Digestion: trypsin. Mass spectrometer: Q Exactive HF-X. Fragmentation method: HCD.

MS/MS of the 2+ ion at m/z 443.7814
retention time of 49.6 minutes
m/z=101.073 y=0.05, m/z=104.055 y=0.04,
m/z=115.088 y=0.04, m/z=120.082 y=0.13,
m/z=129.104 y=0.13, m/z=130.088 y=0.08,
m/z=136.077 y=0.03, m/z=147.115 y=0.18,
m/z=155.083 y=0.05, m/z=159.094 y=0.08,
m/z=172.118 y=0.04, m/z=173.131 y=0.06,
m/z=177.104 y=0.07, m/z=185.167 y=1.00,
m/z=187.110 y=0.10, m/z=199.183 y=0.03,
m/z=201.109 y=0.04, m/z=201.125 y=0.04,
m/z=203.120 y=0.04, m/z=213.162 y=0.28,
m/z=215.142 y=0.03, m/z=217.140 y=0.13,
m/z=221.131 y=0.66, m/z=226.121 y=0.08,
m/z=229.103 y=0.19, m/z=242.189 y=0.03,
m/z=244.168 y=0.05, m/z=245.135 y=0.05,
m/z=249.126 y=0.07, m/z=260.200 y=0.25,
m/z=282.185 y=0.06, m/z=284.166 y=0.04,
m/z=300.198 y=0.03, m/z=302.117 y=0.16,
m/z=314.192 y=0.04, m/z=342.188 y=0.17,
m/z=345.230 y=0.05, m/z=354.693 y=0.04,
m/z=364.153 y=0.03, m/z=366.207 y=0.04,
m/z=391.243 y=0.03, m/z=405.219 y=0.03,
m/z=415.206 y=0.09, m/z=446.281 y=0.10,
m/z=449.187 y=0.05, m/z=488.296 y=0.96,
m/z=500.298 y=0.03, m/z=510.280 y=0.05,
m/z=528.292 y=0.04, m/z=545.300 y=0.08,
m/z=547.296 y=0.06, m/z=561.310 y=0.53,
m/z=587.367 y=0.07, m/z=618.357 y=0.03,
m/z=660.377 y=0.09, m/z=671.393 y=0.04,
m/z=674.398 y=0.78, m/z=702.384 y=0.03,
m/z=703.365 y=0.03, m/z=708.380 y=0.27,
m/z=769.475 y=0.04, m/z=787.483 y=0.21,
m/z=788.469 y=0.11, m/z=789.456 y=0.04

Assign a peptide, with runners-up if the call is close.
- VLSVPMIK (99%)

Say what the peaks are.
147.115 [y1]; 260.200 [y2]; 391.243 [y3]; 488.296 [y4]; 587.367 [y5]; 674.398 [y6]; 787.483 [y7]; 213.162 [b2]; 300.198 [b3]; 129.104 [y1-H2O]; 130.088 [y1-NH3]; 242.189 [y2-H2O]; 769.475 [y7-H2O]; 282.185 [b3-H2O]; 185.167 [a2]; 173.131 [LS-CO internal]; 187.110 [SV internal]; 201.109 [PM-CO internal]; 201.125 [LS internal]; 217.140 [MI-CO internal]; 229.103 [PM internal]; 245.135 [MI internal]; 284.166 [SVP internal]; 342.188 [PMI internal]; 415.206 [SVPM internal]; 104.055 [imm M]

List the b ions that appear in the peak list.
b2 and b3.

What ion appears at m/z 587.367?
m/z: 587.367 | Ion: y5 | Description: the last 5 residues (VPMIK), charge 1+

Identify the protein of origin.
Bifunctional ligase/repressor BirA (birA, A0ABS7V111, Leuconostoc gelidum), residues 64 to 71.

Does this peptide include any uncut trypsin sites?
None present.